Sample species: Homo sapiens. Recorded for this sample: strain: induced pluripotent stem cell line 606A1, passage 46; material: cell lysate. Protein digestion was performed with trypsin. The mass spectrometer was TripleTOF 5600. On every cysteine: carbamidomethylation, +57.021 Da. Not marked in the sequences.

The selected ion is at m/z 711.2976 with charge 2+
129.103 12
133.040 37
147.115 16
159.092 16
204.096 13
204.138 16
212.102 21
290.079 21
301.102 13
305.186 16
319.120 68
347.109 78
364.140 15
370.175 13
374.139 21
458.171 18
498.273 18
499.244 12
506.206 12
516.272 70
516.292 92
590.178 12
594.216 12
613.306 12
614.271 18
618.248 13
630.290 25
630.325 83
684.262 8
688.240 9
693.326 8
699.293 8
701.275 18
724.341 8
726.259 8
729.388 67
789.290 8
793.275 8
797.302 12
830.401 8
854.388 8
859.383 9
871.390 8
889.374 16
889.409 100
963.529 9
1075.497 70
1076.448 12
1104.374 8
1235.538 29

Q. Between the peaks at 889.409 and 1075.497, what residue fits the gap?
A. The spacing comes out at 186.088. That corresponds to tryptophan (W), residue mass 186.079.

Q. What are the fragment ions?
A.
147.12	y1 +K
204.14	y2 +G
305.19	y3 +T
516.27	y5 +PN
630.33	y6 +N
729.39	y7 +V
889.41	y8 +C
1075.50	y9 +W
1235.54	y10 +C
347.11	b3 +GEC
129.10	y1-H2O
498.27	y5-H2O
499.24	y5-NH3
613.31	y6-NH3
212.10	NP internal
370.18	PNTG internal
159.09	W immonium

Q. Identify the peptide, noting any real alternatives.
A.
* GECWCVNPNTGK [firm]

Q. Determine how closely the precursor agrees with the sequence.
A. Referenced to the computed m/z of 711.3005, the error is -4.0 ppm.